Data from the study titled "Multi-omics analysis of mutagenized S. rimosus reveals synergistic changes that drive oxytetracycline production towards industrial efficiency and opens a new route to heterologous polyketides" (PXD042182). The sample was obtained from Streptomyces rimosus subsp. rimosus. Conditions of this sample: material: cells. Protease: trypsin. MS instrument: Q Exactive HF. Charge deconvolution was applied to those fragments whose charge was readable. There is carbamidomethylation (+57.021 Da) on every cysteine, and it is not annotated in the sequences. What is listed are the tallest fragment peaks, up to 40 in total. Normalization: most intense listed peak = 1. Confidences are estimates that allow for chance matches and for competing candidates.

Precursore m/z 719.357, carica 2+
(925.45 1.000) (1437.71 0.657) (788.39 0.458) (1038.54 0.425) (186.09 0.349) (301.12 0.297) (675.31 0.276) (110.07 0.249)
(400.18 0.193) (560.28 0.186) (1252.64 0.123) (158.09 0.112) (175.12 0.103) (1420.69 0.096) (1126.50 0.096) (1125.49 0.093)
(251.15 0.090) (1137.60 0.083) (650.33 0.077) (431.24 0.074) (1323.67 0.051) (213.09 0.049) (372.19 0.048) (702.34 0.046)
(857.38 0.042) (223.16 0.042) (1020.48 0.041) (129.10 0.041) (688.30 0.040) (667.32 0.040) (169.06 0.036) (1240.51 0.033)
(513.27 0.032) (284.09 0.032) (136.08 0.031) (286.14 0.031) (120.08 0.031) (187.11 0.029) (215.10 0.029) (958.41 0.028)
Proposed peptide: NADVLHLDEANAR (almost certain, 99%)
Mods: none | Calculated mass: 1436.7008 Da | Intensity explained: 88% | Taxon: Streptomyces rimosus | Neutral mass: 1436.699 Da
Labelled peaks:
ion	m/z
y1	175.12
y4	431.24
y5	560.28
y6	675.31
y7	788.39
y8	925.45
y9	1038.54
y10	1137.60
y11	1252.64
y12	1323.67
b2	186.09
b3	301.12
b4	400.18
b5	513.27
b6	650.33
b2-NH3	169.06
b3-NH3	284.09
a2	158.09
a4	372.19
precursor	1437.71
internal DV-CO	187.11
internal DV	215.10
internal LH-CO	223.16
internal LH	251.15
internal ADV	286.14
immonium H	110.07